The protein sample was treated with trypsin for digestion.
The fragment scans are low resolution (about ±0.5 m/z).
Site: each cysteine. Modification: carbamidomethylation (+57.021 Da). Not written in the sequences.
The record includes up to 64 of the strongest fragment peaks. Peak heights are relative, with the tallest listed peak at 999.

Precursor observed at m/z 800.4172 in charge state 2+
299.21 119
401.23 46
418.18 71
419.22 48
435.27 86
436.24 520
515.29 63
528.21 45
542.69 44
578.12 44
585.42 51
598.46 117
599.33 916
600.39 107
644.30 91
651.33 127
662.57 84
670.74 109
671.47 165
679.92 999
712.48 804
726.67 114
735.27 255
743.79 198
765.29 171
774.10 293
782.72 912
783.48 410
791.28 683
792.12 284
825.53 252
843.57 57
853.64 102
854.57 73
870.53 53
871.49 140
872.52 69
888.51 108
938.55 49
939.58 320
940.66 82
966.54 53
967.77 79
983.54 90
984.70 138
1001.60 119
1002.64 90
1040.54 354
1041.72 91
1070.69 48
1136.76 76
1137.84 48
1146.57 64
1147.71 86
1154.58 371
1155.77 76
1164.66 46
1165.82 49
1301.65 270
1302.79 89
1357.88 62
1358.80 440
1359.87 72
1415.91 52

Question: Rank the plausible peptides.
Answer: LQGFNTNILYHNR(+10)
Confidence: almost certain

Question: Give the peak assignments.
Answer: 299.21 [y2 or b3], 436.24 [y3], 578.12 [y9²⁺], 599.33 [y4], 600.39 [y4 iso1], 644.30 [b6-NH3], 651.33 [y10²⁺ or b11²⁺], 679.92 [y11²⁺], 712.48 [y5], 791.28 [parent-H2O²⁺], 825.53 [y6], 870.53 [b8-H2O], 871.49 [b8-NH3], 872.52 [b8-NH3 iso1], 888.51 [b8], 939.58 [y7], 940.66 [y7 iso1], 983.54 [b9-H2O], 1001.60 [b9], 1002.64 [b9 iso1], 1040.54 [y8], 1041.72 [y8 iso1], 1146.57 [b10-H2O], 1147.71 [b10-NH3], 1154.58 [y9], 1155.77 [y9 iso1], 1164.66 [b10], 1301.65 [y10], 1302.79 [y10 iso1], 1358.80 [y11], 1359.87 [y11 iso1], 1415.91 [b12]

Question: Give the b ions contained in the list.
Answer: b8, b9, b10 and b12.